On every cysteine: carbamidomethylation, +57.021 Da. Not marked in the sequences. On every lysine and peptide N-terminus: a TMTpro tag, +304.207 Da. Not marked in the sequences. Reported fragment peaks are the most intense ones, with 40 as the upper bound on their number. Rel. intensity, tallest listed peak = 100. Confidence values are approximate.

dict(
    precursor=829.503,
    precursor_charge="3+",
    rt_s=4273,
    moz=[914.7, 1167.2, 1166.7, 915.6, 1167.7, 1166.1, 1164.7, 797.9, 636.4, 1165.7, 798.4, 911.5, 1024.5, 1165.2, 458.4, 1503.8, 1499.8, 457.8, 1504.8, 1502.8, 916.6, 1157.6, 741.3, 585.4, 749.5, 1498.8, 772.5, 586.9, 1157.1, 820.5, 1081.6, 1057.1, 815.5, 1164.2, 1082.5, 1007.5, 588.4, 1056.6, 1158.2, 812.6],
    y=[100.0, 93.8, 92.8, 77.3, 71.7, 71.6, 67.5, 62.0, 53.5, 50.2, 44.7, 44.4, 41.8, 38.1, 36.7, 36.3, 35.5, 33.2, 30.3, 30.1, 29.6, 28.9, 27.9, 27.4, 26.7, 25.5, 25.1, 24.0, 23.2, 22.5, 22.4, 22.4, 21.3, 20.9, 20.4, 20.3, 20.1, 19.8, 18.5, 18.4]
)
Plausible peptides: {"AVLLANAQTEGTVPPLKR": "probable"}
Modifications: only the fixed ones; Elemental formula: C99[13C]14H194N26[15N]4O31; Share of listed intensity explained: 14%; Cleavages seen: 5 of 17; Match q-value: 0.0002; Source protein: Amino acid ABC transporter substrate-binding protein (KY5_4971, A0A291QE60); Precursor neutral mass: 2485.487 Da
Annotation: 914.7 (y5), 457.8 (y5²⁺), 772.5 (b5), 1157.1 (b17²⁺), 588.4 (b3), 1056.6 (y17²⁺)

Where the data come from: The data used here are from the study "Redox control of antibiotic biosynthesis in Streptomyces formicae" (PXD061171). The sample was obtained from Streptomyces formicae. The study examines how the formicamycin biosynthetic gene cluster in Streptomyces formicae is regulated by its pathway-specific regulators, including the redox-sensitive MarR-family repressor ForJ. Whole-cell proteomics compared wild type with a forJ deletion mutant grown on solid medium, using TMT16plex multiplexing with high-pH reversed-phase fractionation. The sample: material: whole-cell biomass; medium: SFM agar; time: 5 days growth. Cleavage enzyme: trypsin. Precursors were fragmented using CID; instrument: Orbitrap Eclipse. MS2 resolution: low (0.5 m/z tolerance).